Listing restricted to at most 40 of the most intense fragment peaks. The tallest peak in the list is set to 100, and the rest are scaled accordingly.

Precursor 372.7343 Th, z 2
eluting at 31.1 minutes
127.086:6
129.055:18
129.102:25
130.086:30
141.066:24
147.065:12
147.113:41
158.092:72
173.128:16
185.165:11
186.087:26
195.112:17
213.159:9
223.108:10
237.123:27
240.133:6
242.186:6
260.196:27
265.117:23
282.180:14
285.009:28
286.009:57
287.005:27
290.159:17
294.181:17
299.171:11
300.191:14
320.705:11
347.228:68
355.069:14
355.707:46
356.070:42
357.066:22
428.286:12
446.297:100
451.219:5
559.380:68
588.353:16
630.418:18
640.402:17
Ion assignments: 147.113 y1, 260.196 y2, 347.228 y3, 446.297 y4, 559.380 y5, 630.418 y6, 186.087 b2, 299.171 b3, 129.102 y1-H2O, 130.086 y1-NH3, 242.186 y2-H2O, 428.286 y4-H2O, 158.092 a2, 185.165 int(LV-CO), 213.159 int(LV), 282.180 int(LVS-H2O), 300.191 int(LVS)
Proposed peptides:
1) NALVSLK (confident)
PTMs: none | Mass error: -0.1 ppm | Explained intensity: 54% | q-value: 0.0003 | Source protein: DUF2333 domain-containing protein (THSYN_19225, A0A2K8UBA2) | Precursor neutral mass: 743.454 Da | Residues whose order the peaks leave open: none

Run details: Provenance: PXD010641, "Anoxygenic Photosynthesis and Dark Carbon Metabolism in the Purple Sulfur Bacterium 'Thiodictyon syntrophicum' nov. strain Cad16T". This sample is of Candidatus Thiodictyon syntrophicum str. Cad16 origin. Conditions of this sample: strain: Cad16T; genome: GCA_002813775.1; material: cells from in situ dialysis bag culture; medium: autotrophic Pfennig's medium II; setting: Lake Cadagno chemocline, in situ. Peptides were generated by digestion with trypsin. The peptide ions were fragmented by HCD; the mass spectrometer was Q Exactive.